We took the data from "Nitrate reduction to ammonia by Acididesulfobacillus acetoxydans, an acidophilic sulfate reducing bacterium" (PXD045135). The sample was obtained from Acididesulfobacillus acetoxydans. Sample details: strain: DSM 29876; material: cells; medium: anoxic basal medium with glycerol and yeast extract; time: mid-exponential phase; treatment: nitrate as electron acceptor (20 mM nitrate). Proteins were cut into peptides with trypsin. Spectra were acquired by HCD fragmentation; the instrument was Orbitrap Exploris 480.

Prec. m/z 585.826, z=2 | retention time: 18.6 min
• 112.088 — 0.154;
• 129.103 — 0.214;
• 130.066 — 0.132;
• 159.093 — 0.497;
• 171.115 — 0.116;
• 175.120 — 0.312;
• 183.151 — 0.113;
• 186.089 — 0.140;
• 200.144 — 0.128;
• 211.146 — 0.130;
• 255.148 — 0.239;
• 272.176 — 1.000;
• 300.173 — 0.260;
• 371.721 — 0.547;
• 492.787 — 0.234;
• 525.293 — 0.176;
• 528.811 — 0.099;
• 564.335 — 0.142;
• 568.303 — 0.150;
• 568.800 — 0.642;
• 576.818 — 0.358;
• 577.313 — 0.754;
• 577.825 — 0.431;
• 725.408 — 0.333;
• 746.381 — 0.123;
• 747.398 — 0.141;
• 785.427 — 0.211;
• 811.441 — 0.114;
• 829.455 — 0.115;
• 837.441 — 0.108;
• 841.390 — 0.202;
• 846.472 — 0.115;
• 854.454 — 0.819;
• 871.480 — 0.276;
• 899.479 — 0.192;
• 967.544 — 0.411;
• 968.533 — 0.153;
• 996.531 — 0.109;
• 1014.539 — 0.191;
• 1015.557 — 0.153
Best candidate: WLESLRNPR
Confidence: 0.99
Theoretical neutral mass: 1169.6305 Da | Intensity explained: 66% | Bond coverage: 6 of 8 | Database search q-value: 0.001 | Protein: Ribonuclease TTHA0252 (DEACI_2522, A0A8S0WGF7) | Taxon: Acididesulfobacillus acetoxydans | Measured neutral mass: 1169.637 Da | Order taken from the database: S4-R6
Fragment assignments: 112.088 is imm. R-17; 159.093 is imm. W; 175.120 is y1; 255.148 is y2-17; 272.176 is y2; 300.173 is b2; 371.721 is y6^2+; 492.787 is y8^2+; 525.293 is y4-17; 576.818 is precursor-18^2+; 577.313 is precursor-17^2+; 725.408 is y6-17; 785.427 is b6; 854.454 is y7-17; 871.480 is y7; 899.479 is b7; 967.544 is y8-17; 968.533 is a8; 996.531 is b8